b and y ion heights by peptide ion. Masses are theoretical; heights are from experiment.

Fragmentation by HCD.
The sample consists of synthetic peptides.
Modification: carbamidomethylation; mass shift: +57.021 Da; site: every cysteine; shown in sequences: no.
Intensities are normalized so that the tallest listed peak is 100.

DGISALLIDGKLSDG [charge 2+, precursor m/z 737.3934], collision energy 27
(173.06;6) "b2"
(191.07;17) "y2"
(278.10;13) "y3"
(286.14;34) "b3"
(373.17;17) "b4"
(391.18;6) "y4"
(444.21;35) "b5"
(519.28;9) "y5"
(542.31;1) "b11++"
(557.29;59) "b6"
(576.30;41) "y6"
(670.38;48) "b7"
(691.33;78) "y7"
(699.88;2) "b14++"
(783.46;12) "b8"
(804.41;100) "y8"
(898.49;3) "b9"
(917.49;88) "y9"
(1030.58;46) "y10"
(1083.60;7) "b11"
(1101.61;17) "y11"
(1188.65;45) "y12"
(1196.69;15) "b12"
(1283.72;7) "b13"

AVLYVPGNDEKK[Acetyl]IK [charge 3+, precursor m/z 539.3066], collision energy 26
(147.11;1) "y1"
(171.11;16) "b2"
(284.20;5) "b3"
(447.26;1) "b4"
(487.27;1) "y8++"
(535.80;100) "y9++"
(585.33;34) "y10++"
(666.86;18) "y11++"
(687.44;1) "y5"
(723.40;34) "y12++"
(973.53;2) "y8"
(1070.58;23) "y9"
(1169.65;1) "y10"

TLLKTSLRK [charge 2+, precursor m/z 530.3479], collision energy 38
(147.11;4) "y1"
(215.14;57) "b2"
(302.69;3) "y5++"
(303.21;2) "y2"
(328.22;2) "b3"
(366.74;12) "y6++"
(416.30;3) "y3"
(423.28;11) "y7++"
(457.30;2) "b8++"
(479.82;3) "y8++"
(503.33;18) "y4"
(557.37;1) "b5"
(604.38;100) "y5"
(732.47;67) "y6"
(845.56;58) "y7"
(958.64;1) "y8"

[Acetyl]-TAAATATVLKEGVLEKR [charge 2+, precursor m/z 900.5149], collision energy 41
(175.12;23) "y1"
(215.10;24) "b2"
(286.14;100) "b3"
(303.21;31) "y2"
(357.18;33) "b4"
(432.26;3) "y3"
(458.22;11) "b5"
(545.34;5) "y4"
(630.31;2) "b7"
(644.41;2) "y5"
(701.43;26) "y6"
(813.46;2) "b16++"
(830.47;19) "y7"
(958.57;18) "y8"
(1071.65;23) "y9"
(1170.72;11) "y10"
(1271.77;15) "y11"
(1342.81;12) "y12"
(1443.85;9) "y13"
(1514.89;5) "y14"

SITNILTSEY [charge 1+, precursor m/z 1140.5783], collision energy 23
(201.12;1) "b2"
(302.17;1) "b3"
(398.16;3) "y3"
(416.21;21) "b4"
(499.20;6) "y4"
(529.30;100) "b5"
(612.29;37) "y5"
(642.38;80) "b6"
(743.43;75) "b7"
(830.46;35) "b8"
(839.41;8) "y7"
(940.46;14) "y8"
(959.50;60) "b9"

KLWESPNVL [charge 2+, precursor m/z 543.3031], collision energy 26
(132.10;17) "y1"
(231.17;9) "y2"
(242.19;4) "b2"
(371.20;4) "b6++"
(428.22;8) "b7++"
(428.27;2) "b3"
(442.27;5) "y4"
(477.76;10) "b8++"
(529.30;4) "y5"
(557.31;9) "b4"
(644.34;17) "b5"
(741.39;2) "b6"
(855.44;100) "b7"
(954.50;32) "b8"